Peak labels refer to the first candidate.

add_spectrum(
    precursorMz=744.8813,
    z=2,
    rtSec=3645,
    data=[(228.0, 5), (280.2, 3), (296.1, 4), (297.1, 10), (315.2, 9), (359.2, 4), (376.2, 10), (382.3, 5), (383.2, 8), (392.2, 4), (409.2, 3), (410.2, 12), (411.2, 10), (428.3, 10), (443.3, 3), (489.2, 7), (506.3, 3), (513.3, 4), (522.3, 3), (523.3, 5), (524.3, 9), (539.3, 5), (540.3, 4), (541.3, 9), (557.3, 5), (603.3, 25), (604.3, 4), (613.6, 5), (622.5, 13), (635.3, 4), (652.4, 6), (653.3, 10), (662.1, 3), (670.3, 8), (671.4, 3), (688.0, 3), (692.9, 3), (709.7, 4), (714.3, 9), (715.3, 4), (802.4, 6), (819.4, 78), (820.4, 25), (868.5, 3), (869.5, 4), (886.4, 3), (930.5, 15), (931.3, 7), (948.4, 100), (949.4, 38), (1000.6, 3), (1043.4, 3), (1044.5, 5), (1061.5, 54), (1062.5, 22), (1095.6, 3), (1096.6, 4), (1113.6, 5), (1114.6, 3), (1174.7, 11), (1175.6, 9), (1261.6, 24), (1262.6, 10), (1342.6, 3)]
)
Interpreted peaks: 376.2 -> y3 +NDK | 489.2 -> y4 +L | 603.3 -> y5 +N | 819.4 -> y7 +SE | 948.4 -> y8 +E | 1061.5 -> y9 +L | 1174.7 -> y10 +L | 1261.6 -> y11 +S | 228.0 -> b2 +LN | 315.2 -> b3 +S | 428.3 -> b4 +L | 541.3 -> b5 +L | 670.3 -> b6 +E | 886.4 -> b8 +SE | 1000.6 -> b9 +N | 1113.6 -> b10 +L | 1342.6 -> b12 +ND | 359.2 -> y3-NH3 | 714.3 -> y6-H2O | 802.4 -> y7-NH3 | 930.5 -> y8-H2O | 1043.4 -> y9-H2O | 1044.5 -> y9-NH3 | 622.5 -> y11-H2O++ | 297.1 -> b3-H2O | 523.3 -> b5-H2O | 524.3 -> b5-NH3 | 652.4 -> b6-H2O | 653.3 -> b6-NH3 | 868.5 -> b8-H2O | 869.5 -> b8-NH3 | 1095.6 -> b10-H2O | 1096.6 -> b10-NH3 | 513.3 -> a5 | 410.2 -> b4-H2O or y7++ | 604.3 -> y5 isotope | 671.4 -> b6 isotope | 820.4 -> y7 isotope | 949.4 -> y8 isotope | 1062.5 -> y9 isotope | 1114.6 -> b10 isotope | 1175.6 -> y10 isotope | 1262.6 -> y11 isotope
Best candidate: LNSLLESENLNDK
Estimated confidence: confident, 99%
Mass error: +0.9 ppm
Intensity explained: 87%
Bond coverage: 9 of 12
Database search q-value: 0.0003
Taxon: Mesomycoplasma hyopneumoniae

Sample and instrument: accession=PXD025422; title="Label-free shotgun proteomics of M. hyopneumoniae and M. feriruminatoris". Species in the dataset: Mesomycoplasma hyopneumoniae 232 and Mycoplasma feriruminatoris. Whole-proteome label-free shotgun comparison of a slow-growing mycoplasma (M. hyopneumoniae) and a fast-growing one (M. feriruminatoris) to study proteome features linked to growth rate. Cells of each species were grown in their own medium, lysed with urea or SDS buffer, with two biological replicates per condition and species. The enzyme used for digestion was trypsin. MS instrument: LTQ Orbitrap Velos | fragmentation: CID. Fragment m/z values are accurate only to about 0.5.